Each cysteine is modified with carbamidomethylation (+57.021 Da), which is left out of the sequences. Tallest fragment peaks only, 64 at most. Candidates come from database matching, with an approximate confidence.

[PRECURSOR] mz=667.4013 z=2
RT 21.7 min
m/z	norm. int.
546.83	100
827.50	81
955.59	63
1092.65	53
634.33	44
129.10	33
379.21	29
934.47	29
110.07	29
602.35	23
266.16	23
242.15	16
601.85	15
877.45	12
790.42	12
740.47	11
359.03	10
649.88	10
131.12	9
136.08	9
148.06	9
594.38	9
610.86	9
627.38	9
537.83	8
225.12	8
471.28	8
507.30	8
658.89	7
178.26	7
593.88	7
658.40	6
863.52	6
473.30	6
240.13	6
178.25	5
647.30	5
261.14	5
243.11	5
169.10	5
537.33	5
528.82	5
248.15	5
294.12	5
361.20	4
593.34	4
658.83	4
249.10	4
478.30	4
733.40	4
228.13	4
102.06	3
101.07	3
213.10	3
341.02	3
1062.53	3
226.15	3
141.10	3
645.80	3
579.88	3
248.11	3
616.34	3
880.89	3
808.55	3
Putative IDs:
1. IQHKSIRPLLE (0.99)
Molecular formula: C60H104N18O16; Mass error: +0.2 ppm; Backbone bonds with an ion: 9 of 10; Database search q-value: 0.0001; Protein: ATP-dependent RNA helicase DDX18 (DDX18, Q9NVP1); Location: 205-215; Protein's organism: Homo sapiens
Peak assignments: {"y9 2+": 546.83, "y7": 827.50, "y8": 955.59, "y9": 1092.65, "b3": 379.21, "imm(H)": 110.07, "y10-NH3 2+": 602.35, "internal-HK": 266.16, "b2": 242.15, "y10-H2O 2+": 601.85, "y6": 740.47, "y1": 148.06, "b10 2+ iso1": 594.38, "y10 2+": 610.86, "y5": 627.38, "y9-H2O 2+": 537.83, "b2-NH3": 225.12, "y4": 471.28, "b4": 507.30, "parent-NH3 2+": 658.89, "b10 2+": 593.88, "parent-H2O 2+": 658.40, "b7": 863.52, "y2": 261.14, "b9 2+": 537.33, "b9-NH3 2+": 528.82, "b3-H2O": 361.20, "y8 2+": 478.30, "imm(E)": 102.06, "imm(Q)": 101.07}

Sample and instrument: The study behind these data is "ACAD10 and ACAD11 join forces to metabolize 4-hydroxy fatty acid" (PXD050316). This sample is of Homo sapiens origin. The sample: material: cell lysate affinity pull-down; extract: anti-HA pull-down. Protease used: Glu-C. The measurements used Orbitrap Fusion Lumos as the mass spectrometer and HCD for fragmentation.